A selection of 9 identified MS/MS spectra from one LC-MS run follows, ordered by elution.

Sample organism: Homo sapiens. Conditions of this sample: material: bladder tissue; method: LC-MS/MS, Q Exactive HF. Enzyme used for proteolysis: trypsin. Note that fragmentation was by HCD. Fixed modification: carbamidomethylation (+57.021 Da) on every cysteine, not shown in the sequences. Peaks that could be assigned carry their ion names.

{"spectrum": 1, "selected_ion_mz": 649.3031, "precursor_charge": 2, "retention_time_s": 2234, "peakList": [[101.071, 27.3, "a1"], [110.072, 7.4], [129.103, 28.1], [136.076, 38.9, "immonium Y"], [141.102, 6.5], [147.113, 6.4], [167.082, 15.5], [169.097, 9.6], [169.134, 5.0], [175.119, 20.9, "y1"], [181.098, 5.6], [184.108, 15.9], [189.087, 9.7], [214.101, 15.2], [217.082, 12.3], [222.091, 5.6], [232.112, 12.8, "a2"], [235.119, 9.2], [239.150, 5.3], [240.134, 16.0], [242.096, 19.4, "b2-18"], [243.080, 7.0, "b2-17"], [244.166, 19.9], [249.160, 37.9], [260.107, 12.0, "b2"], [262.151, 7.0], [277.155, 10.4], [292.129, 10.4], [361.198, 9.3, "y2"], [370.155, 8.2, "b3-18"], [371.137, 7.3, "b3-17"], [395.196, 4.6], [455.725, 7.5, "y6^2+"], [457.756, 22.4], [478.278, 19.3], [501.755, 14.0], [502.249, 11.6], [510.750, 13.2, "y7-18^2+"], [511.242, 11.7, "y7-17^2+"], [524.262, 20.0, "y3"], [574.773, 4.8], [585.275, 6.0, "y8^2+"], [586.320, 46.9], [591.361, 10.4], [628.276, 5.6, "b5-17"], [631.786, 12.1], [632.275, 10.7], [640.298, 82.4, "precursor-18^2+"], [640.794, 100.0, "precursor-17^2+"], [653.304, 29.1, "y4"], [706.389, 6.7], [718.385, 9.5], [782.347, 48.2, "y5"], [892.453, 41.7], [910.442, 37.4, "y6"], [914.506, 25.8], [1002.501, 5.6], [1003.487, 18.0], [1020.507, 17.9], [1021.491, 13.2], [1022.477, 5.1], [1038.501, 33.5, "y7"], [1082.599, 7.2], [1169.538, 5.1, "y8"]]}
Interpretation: QMQKEEYWR - very strong, 99%
Probable second peptide in the scan: IYQGEDLPHPK, charge 2, m/z 648.83; its peaks: y1 147.113, y2 244.166, b2 277.155, y4 478.278, y5 591.361, y6 706.389, y8 892.453, y9 1020.507

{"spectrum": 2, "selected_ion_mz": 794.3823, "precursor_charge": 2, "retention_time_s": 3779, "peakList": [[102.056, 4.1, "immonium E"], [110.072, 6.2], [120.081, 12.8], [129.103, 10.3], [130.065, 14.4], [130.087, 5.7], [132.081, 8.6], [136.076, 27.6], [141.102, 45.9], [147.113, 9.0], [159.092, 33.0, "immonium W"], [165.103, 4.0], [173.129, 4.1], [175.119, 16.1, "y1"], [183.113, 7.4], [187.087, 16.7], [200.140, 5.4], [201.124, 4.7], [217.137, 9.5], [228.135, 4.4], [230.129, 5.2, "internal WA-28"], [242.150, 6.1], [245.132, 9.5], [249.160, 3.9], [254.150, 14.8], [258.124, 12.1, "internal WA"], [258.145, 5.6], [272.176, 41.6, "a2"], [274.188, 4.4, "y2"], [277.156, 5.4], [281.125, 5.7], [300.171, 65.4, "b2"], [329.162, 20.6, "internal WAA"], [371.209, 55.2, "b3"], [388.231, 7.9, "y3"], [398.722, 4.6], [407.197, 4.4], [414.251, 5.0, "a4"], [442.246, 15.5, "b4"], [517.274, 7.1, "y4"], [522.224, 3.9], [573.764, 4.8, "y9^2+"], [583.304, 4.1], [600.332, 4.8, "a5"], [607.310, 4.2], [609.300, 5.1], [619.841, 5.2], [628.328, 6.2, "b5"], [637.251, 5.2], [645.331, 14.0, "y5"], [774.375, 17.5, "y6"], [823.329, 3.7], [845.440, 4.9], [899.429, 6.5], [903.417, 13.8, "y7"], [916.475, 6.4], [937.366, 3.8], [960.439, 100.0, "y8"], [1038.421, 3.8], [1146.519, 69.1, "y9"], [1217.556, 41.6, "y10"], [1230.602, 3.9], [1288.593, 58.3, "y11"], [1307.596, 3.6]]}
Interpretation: LWAAWGEEQENVR - very strong, 99%

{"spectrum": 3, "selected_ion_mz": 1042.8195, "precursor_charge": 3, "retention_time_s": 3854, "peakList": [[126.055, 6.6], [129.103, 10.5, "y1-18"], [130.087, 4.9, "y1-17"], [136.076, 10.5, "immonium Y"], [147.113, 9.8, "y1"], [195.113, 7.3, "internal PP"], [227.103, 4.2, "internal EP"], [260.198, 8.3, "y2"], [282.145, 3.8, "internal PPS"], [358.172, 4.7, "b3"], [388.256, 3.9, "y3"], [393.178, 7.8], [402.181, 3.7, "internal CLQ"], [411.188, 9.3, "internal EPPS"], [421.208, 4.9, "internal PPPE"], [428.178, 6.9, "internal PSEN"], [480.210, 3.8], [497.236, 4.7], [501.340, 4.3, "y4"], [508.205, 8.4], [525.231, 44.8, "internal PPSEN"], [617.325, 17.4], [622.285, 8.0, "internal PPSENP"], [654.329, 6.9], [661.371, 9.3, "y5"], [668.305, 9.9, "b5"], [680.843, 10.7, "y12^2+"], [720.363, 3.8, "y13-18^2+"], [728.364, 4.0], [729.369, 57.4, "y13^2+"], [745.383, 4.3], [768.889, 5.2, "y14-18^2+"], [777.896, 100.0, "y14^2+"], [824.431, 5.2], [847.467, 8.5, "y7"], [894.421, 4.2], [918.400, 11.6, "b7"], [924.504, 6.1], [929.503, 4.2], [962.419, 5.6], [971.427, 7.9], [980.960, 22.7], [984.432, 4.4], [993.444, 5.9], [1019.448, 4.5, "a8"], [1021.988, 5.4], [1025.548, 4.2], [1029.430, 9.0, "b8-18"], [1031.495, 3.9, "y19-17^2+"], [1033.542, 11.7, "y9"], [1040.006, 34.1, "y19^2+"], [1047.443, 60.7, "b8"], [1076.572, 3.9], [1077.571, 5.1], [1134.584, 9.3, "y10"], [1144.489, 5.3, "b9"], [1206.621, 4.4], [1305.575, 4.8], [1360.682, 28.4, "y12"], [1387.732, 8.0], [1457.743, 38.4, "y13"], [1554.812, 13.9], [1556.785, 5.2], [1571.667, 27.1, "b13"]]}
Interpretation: KNDFYSYEPPSENPPPETGESVCLQLK at M+1 - strong, 90%

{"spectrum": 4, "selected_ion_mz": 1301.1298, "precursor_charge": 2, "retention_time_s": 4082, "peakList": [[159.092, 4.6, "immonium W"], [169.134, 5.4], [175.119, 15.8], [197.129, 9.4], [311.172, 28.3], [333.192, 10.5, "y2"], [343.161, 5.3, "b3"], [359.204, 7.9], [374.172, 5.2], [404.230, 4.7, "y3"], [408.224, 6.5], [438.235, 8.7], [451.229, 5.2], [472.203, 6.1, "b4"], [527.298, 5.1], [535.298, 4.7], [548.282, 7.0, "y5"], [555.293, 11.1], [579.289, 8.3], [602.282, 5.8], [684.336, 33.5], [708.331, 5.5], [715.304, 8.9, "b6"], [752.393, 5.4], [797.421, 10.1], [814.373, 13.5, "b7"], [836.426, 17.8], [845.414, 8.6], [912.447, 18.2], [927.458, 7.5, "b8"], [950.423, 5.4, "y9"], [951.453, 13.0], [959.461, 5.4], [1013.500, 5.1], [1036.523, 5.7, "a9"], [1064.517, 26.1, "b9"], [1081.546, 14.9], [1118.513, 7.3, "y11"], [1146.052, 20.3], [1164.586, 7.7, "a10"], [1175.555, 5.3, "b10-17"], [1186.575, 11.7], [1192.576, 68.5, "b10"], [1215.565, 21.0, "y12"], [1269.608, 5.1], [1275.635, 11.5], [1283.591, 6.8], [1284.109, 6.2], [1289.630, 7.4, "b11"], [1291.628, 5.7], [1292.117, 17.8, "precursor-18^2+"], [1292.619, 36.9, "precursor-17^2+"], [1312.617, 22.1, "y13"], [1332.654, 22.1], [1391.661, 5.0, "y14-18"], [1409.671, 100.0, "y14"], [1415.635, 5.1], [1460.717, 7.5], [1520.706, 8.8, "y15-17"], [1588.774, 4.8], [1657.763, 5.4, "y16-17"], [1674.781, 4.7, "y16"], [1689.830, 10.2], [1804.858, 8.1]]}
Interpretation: NDIEWGVLHQPPPPAGSEEGSAWK - strong, 90%

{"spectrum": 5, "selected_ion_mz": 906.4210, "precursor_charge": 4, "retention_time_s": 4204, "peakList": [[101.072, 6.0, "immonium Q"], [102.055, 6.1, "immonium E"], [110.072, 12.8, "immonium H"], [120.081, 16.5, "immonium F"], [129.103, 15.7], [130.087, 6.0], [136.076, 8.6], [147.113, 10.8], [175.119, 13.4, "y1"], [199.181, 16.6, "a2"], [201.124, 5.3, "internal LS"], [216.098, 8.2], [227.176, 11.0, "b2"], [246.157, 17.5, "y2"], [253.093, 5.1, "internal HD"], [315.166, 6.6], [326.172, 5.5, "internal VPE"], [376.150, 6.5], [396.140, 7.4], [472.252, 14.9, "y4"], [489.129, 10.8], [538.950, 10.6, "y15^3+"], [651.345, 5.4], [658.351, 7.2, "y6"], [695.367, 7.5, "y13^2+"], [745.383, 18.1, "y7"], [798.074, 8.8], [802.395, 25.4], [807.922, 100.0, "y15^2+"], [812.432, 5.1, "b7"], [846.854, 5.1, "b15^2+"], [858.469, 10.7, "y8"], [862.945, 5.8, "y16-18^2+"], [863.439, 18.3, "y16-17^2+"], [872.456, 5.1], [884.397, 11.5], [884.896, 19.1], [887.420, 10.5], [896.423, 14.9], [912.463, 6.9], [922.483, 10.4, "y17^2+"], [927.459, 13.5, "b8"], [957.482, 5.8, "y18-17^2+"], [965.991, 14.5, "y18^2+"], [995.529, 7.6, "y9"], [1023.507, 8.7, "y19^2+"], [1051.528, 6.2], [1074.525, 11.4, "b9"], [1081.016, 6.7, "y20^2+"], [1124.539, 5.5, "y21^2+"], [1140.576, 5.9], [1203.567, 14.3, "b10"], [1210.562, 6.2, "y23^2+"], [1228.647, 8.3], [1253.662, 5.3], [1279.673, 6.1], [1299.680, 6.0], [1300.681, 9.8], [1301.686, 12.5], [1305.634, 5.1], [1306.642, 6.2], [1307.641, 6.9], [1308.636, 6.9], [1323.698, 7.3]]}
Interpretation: LLSVHDFDFEGDSDDSTQPQGHSLHLSSVPEAR - very strong, 99%

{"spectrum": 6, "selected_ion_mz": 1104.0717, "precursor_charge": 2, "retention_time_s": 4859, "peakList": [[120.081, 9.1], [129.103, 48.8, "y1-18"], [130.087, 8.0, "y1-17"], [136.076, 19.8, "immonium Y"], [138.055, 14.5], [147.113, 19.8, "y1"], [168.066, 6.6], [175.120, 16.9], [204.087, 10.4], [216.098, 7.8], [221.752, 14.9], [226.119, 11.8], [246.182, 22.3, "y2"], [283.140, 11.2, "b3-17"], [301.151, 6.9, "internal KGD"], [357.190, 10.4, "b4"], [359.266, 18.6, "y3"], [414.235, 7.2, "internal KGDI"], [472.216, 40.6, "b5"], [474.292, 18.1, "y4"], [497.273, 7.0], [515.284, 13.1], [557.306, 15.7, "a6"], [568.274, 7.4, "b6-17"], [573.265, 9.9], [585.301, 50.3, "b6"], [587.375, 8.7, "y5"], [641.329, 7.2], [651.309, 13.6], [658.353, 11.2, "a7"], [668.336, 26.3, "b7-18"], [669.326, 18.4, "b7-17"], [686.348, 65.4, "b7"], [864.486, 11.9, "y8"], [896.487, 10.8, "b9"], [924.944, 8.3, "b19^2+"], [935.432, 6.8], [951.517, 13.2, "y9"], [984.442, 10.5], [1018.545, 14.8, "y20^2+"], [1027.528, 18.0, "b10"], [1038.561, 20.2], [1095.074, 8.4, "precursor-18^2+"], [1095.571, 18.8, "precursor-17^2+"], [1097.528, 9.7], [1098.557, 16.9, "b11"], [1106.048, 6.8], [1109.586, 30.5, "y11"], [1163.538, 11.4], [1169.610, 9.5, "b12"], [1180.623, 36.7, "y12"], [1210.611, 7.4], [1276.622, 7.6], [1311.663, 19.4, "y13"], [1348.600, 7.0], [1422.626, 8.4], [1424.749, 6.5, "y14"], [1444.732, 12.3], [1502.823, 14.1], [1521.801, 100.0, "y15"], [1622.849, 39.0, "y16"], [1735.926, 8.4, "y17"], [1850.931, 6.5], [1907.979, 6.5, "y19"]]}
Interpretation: GNKGDITPLMAASSGGYLDIVK - very strong, 99%

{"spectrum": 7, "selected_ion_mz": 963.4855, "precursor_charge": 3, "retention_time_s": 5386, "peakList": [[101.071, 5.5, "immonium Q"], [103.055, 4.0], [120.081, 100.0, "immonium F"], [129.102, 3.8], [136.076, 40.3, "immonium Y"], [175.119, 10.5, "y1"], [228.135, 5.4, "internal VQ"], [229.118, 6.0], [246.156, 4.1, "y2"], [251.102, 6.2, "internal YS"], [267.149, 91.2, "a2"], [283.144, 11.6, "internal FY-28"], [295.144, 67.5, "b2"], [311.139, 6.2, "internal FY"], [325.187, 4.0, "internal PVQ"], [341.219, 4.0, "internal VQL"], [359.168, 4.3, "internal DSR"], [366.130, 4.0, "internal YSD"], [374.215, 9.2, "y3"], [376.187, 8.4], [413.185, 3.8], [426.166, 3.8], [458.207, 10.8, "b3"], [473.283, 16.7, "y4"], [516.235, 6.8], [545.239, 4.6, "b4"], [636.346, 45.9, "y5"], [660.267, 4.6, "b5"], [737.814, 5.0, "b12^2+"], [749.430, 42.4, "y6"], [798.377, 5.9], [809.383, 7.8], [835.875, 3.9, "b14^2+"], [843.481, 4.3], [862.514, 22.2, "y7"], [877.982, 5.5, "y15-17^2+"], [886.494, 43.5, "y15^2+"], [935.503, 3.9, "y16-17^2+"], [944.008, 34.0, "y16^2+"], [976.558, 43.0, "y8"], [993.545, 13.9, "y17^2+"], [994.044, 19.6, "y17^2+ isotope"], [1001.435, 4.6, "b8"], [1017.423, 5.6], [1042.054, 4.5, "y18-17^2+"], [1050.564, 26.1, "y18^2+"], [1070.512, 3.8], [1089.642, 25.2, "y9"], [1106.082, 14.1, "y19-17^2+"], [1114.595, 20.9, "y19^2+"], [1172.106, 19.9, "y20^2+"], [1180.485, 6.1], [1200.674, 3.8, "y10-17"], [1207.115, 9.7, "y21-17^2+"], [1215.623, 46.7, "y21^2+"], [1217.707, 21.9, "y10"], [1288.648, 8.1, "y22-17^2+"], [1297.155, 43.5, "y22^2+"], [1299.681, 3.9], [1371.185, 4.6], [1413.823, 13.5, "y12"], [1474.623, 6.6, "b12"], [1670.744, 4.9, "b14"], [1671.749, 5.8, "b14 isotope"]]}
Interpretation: FFYSDQNVDSRDPVQLNLLYVQAR at M+1 - strong, 90%

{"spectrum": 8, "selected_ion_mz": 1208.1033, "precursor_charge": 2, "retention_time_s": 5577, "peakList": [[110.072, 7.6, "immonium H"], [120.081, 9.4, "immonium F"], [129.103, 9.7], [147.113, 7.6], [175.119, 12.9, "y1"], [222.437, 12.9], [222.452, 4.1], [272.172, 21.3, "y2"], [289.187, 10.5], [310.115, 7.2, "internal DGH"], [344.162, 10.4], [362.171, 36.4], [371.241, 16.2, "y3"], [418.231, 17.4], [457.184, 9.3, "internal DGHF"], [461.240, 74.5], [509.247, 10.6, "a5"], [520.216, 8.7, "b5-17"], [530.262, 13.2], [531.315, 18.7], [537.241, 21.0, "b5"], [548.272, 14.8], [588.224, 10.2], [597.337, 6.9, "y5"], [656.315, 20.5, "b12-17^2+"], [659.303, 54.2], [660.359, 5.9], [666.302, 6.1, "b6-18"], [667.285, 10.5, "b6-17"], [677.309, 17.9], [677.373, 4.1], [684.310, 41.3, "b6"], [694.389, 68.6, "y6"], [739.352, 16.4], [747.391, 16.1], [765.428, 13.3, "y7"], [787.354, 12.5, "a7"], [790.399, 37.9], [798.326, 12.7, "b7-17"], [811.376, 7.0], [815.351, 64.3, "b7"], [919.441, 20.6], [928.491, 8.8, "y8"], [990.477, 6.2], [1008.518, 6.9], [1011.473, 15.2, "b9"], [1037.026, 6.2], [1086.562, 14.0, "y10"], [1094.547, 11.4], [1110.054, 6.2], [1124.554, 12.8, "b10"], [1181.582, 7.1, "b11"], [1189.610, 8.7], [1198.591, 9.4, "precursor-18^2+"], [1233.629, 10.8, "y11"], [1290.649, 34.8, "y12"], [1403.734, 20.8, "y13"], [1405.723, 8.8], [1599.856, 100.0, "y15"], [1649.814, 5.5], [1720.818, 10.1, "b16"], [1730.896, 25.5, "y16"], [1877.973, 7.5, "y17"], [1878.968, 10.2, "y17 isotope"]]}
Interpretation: LNDGHFMPVLGFGTYAPPEVPR at M+1 - strong, 90%

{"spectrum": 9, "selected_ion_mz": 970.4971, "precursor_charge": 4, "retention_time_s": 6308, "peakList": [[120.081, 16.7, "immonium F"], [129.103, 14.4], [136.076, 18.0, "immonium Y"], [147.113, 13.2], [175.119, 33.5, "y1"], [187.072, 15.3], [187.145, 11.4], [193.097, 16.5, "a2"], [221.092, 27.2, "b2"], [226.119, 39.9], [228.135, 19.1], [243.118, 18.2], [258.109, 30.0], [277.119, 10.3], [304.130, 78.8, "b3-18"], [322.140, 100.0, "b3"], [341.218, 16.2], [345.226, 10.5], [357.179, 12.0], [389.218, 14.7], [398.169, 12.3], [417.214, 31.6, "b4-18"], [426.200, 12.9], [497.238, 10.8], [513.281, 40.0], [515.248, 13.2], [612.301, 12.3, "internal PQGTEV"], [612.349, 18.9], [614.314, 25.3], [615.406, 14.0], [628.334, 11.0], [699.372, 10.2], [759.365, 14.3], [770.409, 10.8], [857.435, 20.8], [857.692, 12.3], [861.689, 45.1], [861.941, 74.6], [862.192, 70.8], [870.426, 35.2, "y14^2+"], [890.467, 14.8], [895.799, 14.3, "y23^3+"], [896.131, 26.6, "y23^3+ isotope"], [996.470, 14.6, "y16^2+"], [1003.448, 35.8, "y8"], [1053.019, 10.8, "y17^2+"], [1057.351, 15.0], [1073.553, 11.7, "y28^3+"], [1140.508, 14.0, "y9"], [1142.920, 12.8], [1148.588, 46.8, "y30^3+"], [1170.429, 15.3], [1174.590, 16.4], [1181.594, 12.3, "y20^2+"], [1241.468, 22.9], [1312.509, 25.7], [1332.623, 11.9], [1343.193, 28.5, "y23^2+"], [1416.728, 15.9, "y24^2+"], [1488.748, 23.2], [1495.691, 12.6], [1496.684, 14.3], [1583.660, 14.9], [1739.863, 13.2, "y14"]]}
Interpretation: GYTLPQGTEVFPLLGSILHDPNIFKHPEEFNPDR at M+1 - strong, 90%